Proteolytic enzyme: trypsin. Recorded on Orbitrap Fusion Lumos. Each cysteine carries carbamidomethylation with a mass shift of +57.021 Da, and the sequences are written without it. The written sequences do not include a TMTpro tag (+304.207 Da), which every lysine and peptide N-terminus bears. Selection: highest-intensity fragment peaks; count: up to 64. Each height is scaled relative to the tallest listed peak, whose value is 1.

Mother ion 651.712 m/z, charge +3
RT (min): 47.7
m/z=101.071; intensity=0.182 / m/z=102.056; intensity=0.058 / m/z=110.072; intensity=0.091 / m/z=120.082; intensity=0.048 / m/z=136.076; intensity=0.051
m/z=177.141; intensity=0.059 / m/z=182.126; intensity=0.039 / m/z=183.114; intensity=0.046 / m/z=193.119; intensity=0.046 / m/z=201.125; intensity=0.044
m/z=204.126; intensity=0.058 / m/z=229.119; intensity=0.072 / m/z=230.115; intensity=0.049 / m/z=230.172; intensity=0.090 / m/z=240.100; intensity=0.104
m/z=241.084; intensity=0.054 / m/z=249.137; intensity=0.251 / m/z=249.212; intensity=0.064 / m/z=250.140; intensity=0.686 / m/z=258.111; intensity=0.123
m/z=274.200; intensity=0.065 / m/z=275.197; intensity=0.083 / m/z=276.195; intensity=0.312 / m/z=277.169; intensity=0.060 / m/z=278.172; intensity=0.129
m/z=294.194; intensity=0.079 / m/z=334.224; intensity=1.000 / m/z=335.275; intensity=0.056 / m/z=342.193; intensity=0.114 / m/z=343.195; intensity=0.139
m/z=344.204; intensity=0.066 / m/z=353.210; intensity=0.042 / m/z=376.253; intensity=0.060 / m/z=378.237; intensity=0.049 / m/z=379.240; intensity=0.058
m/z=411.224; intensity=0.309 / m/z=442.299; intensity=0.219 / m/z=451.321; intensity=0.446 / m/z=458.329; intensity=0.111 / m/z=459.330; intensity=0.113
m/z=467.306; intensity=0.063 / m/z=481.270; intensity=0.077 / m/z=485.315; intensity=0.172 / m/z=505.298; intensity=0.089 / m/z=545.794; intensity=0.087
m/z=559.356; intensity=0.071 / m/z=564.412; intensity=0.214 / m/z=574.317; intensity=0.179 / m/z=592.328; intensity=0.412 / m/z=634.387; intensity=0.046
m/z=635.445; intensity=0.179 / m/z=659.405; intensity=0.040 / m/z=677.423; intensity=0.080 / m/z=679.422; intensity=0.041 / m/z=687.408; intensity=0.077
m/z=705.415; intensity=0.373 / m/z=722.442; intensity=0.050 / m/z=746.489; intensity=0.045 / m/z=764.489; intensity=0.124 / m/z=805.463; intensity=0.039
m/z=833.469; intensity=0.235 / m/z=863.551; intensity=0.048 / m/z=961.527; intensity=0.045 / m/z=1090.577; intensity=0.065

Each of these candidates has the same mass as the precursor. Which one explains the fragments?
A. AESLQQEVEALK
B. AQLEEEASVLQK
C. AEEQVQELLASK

Best fit: A

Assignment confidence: confident
Peak annotations: Q immonium (101.071), E immonium (102.056), b1 (376.253), y1 (451.321), b2 (505.298), y2 (564.412), b3-H2O (574.317), b3 (592.328), y3 (635.445), a4 (677.423), b4-H2O (687.408), b4 (705.415), y4 (764.489), b5 (833.469), y5 (863.551), b6 (961.527), b7 (1090.577)